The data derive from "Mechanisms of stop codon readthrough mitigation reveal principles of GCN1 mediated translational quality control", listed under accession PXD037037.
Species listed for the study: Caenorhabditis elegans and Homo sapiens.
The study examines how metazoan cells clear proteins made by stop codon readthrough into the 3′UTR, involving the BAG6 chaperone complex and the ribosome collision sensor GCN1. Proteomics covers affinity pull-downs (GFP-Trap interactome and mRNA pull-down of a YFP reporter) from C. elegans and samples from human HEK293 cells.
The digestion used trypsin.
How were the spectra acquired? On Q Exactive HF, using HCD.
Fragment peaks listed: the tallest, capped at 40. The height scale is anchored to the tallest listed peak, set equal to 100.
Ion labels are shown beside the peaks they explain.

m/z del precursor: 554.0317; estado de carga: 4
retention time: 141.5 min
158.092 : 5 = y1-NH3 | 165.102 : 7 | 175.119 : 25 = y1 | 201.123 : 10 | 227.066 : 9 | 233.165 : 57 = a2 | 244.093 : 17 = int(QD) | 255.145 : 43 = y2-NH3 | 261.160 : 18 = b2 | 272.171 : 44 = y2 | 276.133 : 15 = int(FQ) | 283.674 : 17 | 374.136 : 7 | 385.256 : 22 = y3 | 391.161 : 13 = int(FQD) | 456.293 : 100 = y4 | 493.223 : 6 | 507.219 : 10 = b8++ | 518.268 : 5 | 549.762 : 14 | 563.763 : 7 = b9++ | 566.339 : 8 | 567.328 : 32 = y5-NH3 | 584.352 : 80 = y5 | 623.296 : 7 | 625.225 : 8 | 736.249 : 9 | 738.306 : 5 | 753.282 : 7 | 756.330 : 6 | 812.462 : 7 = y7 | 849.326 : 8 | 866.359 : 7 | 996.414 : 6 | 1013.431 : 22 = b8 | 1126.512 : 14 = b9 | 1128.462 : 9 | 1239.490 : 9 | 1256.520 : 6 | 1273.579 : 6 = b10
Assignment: LFQDEQHDLFQDLQALPR
How sure: high
Next best: none
Mods: none
Elemental formula: C99H149N27O31
Theoretical neutral mass: 2212.0913 Da
Precursor error: +2.9 ppm
Share of listed intensity explained: 76%
Bond coverage: 10 of 17
Order not fixed by the main ion series: L1-F2, Q3-D8, D12-L13